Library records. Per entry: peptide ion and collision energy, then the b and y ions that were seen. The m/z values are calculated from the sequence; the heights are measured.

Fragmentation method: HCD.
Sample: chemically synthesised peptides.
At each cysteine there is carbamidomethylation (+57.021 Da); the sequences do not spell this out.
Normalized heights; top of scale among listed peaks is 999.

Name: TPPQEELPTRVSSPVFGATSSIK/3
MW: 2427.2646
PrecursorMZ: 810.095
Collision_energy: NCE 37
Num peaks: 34
147.113 864 y1
199.108 905 b2
260.197 415 y2
296.160 113 b3
347.229 446 y3
424.219 119 b4
434.261 478 y4
503.782 51 y10(2+)
535.309 429 y5
553.262 95 b5
606.346 176 y6
663.367 472 y7
682.304 38 b6
711.865 39 b13(2+)
760.391 78 b14(2+)
795.388 66 b7
809.925 51 b15(2+)
810.436 688 y8
817.449 556 y16(2+)
873.991 276 y17(2+)
883.460 53 b16(2+)
909.504 100 y9
938.512 304 y18(2+)
947.489 70 b18(2+)
1003.034 406 y19(2+)
1006.557 244 y10
1067.063 293 y20(2+)
1093.589 140 y11
1115.589 999 y21(2+)
1180.621 95 y12
1279.689 48 y13
1422.722 38 b13
1633.891 134 y16
1746.975 33 y17

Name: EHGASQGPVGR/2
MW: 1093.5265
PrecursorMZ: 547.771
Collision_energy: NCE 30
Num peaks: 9
232.140 49 y2
267.109 418 b2
428.262 56 y4
483.249 378 y10(2+)
485.283 275 y5
613.342 60 y6
700.374 280 y7
771.411 200 y8
828.432 999 y9

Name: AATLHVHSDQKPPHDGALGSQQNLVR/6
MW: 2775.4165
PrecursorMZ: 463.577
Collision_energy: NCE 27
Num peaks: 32
143.081 232 b2
175.119 397 y1
194.139 31 y3(2+)
244.129 88 b3
251.161 15 y4(2+)
274.187 674 y2
315.190 32 y5(2+)
365.703 23 b7(2+)
387.271 575 y3
466.733 216 b9(2+)
494.272 61 b5
497.927 20 y14(3+)
501.314 999 y4
530.762 45 b10(2+)
545.606 23 b15(3+)
564.613 184 b16(3+)
588.292 881 b17(3+)
594.810 72 b11(2+)
625.987 208 b18(3+)
629.373 364 y5
644.994 517 b19(3+)
674.005 127 b20(3+)
716.691 22 b21(3+)
730.399 21 b7
797.391 19 b23(3+)
817.432 19 b8
846.416 41 b16(2+)
881.935 78 b17(2+)
932.458 65 b9
966.987 29 b19(2+)
1060.517 20 b10
1188.612 13 b11